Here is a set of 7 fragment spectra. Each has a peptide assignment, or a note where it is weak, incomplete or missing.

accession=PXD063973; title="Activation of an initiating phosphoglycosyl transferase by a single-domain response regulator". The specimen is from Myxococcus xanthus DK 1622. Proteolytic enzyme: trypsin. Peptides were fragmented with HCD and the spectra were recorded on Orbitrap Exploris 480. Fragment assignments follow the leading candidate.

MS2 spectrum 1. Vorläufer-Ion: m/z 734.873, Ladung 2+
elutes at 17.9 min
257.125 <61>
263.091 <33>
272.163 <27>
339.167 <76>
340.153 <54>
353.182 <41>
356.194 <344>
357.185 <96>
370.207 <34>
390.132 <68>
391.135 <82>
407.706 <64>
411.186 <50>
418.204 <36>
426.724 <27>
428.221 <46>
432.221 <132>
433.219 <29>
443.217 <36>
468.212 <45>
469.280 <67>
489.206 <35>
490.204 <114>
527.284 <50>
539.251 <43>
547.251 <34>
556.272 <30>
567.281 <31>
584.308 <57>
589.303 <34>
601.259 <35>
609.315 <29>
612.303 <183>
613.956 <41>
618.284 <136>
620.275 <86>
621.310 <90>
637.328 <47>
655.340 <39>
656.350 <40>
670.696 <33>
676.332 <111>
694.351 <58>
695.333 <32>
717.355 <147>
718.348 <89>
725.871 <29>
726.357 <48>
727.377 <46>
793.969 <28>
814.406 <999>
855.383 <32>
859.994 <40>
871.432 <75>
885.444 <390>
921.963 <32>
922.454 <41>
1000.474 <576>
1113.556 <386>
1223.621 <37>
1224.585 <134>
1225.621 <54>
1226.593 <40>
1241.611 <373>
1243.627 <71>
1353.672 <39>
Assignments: 432.221 = y4, 547.251 = y5, 618.284 = y6, 717.355 = y7, 814.406 = y8, 407.706 = y8(2+), 885.444 = y9, 1000.474 = y10, 1113.556 = y11, 1241.611 = y12, 621.310 = y12(2+), 356.194 = b3, 469.280 = b4, 584.308 = b5, 655.340 = b6, 601.259 = y6-NH3, 1223.621 = y12-H2O, 1224.585 = y12-NH3, 612.303 = y12-H2O(2+), 676.332 = y13-H2O(2+), 339.167 = b3-NH3, 567.281 = b5-NH3, 637.328 = b6-H2O, 725.871 = precursor-H2O(2+), 726.357 = precursor-NH3(2+), 257.125 = int. QQ, 370.207 = int. QQL
What it could be:
1. VQQLDAPVADAEGR | 99%
Formula: C61H101N19O23
Calculated mass: 1467.7318 Da
Share of listed intensity explained: 71%
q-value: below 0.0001

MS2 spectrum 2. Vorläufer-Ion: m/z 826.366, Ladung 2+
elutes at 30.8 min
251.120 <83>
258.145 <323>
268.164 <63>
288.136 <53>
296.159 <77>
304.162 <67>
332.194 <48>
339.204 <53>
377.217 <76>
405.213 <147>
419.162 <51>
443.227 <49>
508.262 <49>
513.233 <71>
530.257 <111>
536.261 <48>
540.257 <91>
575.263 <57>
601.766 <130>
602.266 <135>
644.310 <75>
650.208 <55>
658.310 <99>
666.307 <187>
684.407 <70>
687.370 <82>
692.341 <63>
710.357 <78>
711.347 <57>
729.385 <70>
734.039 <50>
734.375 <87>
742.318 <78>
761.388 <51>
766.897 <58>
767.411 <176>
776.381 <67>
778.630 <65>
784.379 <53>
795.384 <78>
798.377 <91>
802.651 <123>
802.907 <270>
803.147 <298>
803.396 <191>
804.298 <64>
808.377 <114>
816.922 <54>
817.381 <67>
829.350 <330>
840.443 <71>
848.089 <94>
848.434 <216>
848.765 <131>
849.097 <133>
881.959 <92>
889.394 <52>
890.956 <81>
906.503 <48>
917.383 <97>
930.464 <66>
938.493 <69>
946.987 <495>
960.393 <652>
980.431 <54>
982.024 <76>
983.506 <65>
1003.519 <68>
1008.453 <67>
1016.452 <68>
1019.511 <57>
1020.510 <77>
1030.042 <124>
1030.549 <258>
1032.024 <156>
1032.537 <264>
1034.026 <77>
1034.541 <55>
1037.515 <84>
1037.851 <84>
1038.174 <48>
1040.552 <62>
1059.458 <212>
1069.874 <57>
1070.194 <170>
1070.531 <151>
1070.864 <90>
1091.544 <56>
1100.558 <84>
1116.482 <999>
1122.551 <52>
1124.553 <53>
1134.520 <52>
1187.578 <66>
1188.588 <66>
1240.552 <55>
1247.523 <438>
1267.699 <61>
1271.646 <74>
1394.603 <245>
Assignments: 540.257 = y4, 742.318 = y6, 829.350 = y7, 960.393 = y8, 1059.458 = y9, 1116.482 = y10, 1247.523 = y11, 1394.603 = y12, 258.145 = b3, 405.213 = b4, 692.341 = b7, 575.263 = b6-H2O, 377.217 = a4, 288.136 = int. MGV
What it could be:
1. TGVFMGVMSSDYMAR | 99%
Formula: C70H110N18O22S3
Calculated mass: 1650.7204 Da
Share of listed intensity explained: 31%
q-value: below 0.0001

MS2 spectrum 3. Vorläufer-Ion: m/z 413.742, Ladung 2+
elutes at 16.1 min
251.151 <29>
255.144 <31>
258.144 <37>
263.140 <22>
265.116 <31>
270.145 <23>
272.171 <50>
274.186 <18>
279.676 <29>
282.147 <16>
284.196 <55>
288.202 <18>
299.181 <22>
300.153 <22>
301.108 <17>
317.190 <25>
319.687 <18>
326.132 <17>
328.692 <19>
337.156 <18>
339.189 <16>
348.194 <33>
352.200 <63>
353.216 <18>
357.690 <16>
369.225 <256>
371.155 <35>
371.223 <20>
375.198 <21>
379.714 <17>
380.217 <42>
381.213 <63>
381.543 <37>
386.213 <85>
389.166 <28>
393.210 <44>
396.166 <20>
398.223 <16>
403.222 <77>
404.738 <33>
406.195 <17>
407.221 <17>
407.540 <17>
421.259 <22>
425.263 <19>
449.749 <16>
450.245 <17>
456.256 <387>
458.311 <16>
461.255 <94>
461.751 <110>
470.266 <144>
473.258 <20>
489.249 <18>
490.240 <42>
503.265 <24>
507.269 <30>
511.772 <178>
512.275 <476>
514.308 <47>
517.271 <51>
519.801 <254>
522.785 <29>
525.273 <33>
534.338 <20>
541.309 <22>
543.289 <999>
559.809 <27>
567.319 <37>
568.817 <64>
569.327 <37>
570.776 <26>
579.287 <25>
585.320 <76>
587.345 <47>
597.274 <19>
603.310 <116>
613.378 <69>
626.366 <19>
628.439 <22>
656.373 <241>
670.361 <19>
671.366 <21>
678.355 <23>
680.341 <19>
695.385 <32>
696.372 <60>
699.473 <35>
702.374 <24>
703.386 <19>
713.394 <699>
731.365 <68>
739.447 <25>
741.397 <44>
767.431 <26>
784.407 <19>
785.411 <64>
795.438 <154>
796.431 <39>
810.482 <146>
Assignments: 272.171 = y2, 369.225 = y3, 456.256 = y4, 543.289 = y5, 656.373 = y6, 328.692 = y6(2+), 713.394 = y7, 284.196 = b3, 255.144 = y2-NH3, 352.200 = y3-NH3, 525.273 = y5-H2O, 263.140 = y5-H2O(2+), 319.687 = y6-H2O(2+), 695.385 = y7-H2O, 696.372 = y7-NH3, 348.194 = y7-H2O(2+), 353.216 = b4-H2O, 404.738 = precursor-H2O(2+), 258.144 = int. GLS, 282.147 = int. SPP
What it could be:
1. LGLSSPPR | 99%
Formula: C36H63N11O11
Calculated mass: 825.4709 Da
Share of listed intensity explained: 45%
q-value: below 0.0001

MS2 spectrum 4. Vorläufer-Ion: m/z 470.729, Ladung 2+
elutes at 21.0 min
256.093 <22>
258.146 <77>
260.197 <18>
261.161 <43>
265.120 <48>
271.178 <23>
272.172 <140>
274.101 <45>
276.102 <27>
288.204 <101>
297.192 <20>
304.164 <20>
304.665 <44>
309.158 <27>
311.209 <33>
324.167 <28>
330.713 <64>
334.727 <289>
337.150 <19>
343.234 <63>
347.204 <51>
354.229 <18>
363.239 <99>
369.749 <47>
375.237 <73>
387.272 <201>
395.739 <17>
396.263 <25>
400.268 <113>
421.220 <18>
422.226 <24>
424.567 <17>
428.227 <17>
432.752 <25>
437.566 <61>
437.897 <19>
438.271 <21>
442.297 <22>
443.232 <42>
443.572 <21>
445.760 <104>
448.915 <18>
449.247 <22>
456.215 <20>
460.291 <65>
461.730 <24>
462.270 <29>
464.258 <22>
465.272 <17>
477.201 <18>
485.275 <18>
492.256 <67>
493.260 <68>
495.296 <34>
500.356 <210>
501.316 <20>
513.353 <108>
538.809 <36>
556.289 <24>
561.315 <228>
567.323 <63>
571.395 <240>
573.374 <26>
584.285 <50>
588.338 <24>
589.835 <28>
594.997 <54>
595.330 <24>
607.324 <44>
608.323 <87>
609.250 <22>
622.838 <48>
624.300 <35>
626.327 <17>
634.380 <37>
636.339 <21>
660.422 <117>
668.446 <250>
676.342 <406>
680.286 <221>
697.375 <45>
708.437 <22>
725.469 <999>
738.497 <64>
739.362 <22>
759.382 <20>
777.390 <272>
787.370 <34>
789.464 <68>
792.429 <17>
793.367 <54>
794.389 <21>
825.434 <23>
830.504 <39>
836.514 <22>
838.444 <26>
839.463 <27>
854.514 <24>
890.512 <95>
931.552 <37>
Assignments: 288.204 = y2, 375.237 = y3, 561.315 = y4, 676.342 = y5, 777.390 = y6, 265.120 = b2, 271.178 = y2-NH3, 759.382 = y6-H2O, 461.730 = precursor-H2O(2+)
What it could be:
1. YTDWSLR | 99%
Formula: C43H61N11O13
Calculated mass: 939.4450 Da
Share of listed intensity explained: 17%
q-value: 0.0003
Apparently also in the isolation window: M(ox)QGSVTEFLKPR (3+), giving 272.172 = y2, 276.102 = b2, 400.268 = y3, 513.353 = y4, 660.422 = y5, 789.464 = y6, 890.512 = y7

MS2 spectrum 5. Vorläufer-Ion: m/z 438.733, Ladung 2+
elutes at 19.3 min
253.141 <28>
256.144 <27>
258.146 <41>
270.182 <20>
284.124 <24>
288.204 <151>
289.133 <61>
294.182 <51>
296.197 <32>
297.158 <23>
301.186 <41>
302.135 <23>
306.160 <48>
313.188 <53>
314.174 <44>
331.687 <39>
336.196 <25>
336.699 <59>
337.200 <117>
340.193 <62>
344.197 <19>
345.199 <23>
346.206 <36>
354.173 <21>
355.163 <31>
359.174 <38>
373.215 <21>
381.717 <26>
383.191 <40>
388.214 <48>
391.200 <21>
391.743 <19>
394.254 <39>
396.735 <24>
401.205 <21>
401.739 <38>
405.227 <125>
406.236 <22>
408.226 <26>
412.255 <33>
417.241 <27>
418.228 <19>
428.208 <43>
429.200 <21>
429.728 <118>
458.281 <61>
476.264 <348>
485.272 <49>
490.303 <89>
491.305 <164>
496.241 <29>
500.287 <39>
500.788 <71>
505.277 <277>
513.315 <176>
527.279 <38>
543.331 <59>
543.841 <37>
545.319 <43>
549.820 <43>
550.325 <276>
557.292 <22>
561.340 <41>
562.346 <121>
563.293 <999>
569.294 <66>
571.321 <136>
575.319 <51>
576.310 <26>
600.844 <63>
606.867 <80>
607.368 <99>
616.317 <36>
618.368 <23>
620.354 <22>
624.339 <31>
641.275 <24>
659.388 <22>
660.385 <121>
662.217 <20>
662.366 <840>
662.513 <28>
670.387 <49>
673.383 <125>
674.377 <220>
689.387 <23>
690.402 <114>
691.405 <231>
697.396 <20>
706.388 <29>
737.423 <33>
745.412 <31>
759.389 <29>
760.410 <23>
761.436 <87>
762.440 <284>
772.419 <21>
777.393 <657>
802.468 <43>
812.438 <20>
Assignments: 306.160 = y2, 405.227 = y3, 476.264 = y4, 563.293 = y5, 662.366 = y6, 331.687 = y6(2+), 777.393 = y7, 314.174 = b3, 401.205 = b4, 289.133 = y2-NH3, 759.389 = y7-H2O, 383.191 = b4-H2O, 429.728 = precursor-H2O(2+), 258.146 = int. VSA, 284.124 = int. DVS-H2O, 302.135 = int. DVS
What it could be:
1. VDVSAVMR | 99%
Formula: C36H65N11O12S
Calculated mass: 875.4535 Da
Share of listed intensity explained: 40%
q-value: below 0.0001

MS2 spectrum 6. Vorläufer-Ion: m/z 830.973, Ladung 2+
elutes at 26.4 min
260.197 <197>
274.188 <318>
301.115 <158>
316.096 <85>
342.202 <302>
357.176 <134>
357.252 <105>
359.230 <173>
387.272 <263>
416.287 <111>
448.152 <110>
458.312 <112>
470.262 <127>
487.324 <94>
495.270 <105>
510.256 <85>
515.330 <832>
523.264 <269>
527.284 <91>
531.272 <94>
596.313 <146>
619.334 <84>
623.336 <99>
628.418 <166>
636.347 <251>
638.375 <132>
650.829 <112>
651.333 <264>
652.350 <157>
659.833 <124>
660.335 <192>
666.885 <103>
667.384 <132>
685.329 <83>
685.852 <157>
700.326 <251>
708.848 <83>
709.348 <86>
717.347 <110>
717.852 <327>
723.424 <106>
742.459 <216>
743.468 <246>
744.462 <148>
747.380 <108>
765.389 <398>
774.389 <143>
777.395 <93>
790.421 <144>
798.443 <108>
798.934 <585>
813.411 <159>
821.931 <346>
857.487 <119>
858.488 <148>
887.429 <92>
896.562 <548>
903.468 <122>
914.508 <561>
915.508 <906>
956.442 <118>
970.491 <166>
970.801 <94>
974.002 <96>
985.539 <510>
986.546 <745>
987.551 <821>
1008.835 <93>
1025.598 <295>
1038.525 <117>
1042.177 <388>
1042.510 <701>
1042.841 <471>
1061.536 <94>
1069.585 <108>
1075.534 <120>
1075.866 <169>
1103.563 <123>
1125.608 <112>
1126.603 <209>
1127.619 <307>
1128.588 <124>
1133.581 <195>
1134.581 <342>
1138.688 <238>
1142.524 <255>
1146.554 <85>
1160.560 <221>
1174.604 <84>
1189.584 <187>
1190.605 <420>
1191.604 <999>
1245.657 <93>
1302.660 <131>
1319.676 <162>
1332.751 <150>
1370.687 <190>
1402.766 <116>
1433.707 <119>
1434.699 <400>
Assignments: 260.197 = y2, 416.287 = y4, 487.324 = y5, 896.562 = y10, 1025.598 = y11, 1138.688 = y12, 638.375 = y13(2+), 666.885 = y14(2+), 723.424 = y15(2+), 523.264 = b5, 636.347 = b6, 765.389 = b7, 1061.536 = b11, 531.272 = b11(2+), 1245.657 = b13, 623.336 = b13(2+), 747.380 = b7-H2O, 495.270 = a5, 667.384 = y14(2+) iso1
What it could be:
1. TNIGHLEPAAGIAGVIK | 99%
Formula: C74H125N21O22
Calculated mass: 1659.9308 Da
Share of listed intensity explained: 15%
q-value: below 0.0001
Apparently also in the isolation window: LLDQGM(ox)AGDNIGALVR (2+), giving 274.188 = y2, 342.202 = b3, 387.272 = y3, 458.312 = y4, 470.262 = b4, 515.330 = y5, 527.284 = b5, 628.418 = y6, 742.459 = y7, 857.487 = y8, 914.508 = y9, 985.539 = y10

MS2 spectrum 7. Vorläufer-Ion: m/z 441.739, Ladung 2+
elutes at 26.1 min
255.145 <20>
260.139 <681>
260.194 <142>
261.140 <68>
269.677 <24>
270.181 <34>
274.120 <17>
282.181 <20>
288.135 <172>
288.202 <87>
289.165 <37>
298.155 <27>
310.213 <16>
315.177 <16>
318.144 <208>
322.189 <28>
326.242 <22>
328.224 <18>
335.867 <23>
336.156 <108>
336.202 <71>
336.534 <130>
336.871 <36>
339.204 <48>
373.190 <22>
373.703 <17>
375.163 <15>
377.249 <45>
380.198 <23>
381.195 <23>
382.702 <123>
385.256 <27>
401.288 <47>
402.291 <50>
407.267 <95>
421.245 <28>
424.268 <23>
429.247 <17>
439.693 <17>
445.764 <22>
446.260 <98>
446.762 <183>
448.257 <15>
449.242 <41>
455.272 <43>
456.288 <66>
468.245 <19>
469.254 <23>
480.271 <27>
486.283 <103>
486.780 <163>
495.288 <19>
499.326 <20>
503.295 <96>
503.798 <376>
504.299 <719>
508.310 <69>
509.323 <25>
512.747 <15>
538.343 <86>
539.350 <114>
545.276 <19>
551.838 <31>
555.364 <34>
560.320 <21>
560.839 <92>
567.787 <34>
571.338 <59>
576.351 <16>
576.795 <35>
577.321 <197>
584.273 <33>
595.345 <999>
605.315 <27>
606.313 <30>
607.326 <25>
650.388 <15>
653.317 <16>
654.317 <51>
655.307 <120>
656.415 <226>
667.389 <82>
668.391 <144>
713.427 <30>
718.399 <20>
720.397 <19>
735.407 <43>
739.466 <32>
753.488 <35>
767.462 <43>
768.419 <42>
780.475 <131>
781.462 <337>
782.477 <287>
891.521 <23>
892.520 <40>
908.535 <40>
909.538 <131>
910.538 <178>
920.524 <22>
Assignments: 260.194 = y2, 407.267 = y3, 508.310 = y4, 595.345 = y5, 288.135 = b2, 375.163 = b3, 382.702 = y6-NH3(2+), 260.139 = a2, 318.144 = int. STF-H2O, 336.156 = int. STF
What it could be:
1. TWSTFLK | 80%
Apparently also in the isolation window: AELPQLEHIIR (3+), giving 288.202 = y2, 401.288 = y3, 538.343 = y4, 667.389 = y5, 780.475 = y6, 908.535 = y7